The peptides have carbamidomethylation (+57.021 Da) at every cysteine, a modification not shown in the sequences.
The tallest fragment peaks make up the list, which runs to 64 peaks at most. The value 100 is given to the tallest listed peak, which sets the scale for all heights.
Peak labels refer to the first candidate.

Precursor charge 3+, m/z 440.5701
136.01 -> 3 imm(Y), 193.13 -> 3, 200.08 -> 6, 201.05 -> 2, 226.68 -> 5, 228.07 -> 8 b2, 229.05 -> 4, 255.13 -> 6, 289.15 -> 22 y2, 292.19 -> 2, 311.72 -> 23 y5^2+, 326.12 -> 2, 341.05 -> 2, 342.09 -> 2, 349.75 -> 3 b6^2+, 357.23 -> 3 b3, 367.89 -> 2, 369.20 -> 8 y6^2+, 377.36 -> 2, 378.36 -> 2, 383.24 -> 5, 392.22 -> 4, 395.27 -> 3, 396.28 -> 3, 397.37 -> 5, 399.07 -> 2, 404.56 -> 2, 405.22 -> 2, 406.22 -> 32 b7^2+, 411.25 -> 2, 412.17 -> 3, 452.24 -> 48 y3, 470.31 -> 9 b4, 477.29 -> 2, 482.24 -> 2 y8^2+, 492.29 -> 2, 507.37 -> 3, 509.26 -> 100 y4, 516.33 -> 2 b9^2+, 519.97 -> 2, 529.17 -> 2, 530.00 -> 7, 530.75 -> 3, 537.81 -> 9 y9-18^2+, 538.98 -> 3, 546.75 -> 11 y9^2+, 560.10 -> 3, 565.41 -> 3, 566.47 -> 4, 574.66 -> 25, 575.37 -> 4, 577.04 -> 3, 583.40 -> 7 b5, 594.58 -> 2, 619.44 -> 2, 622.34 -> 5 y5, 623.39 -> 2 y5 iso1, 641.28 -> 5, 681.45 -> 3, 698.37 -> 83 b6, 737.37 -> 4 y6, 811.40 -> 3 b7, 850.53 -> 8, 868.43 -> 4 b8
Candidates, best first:
1. NLELLDLGYNR [confident, 99%]
Formula: C58H94N16O19 | Precursor mass error: +0.3 ppm | Bonds covered: 8 of 10 | Residues the ladder does not order: N1-L2, N10-R11

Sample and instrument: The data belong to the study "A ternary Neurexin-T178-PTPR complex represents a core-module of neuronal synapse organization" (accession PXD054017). Organisms in this study: Mus musculus and Rattus norvegicus. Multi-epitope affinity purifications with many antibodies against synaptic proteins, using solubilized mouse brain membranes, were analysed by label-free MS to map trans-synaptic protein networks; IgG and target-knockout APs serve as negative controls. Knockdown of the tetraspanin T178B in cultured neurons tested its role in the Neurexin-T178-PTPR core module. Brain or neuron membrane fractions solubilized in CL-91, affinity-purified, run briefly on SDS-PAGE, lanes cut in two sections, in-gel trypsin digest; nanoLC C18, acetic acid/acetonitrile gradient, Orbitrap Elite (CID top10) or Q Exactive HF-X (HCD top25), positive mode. Experimental condition: material: brain membrane fraction; treatment: affinity purification with anti-NRX1-3; method: Orbitrap Elite, CID top10. Cleaved with trypsin. Fragment masses are of low resolution, good to about 0.5 m/z.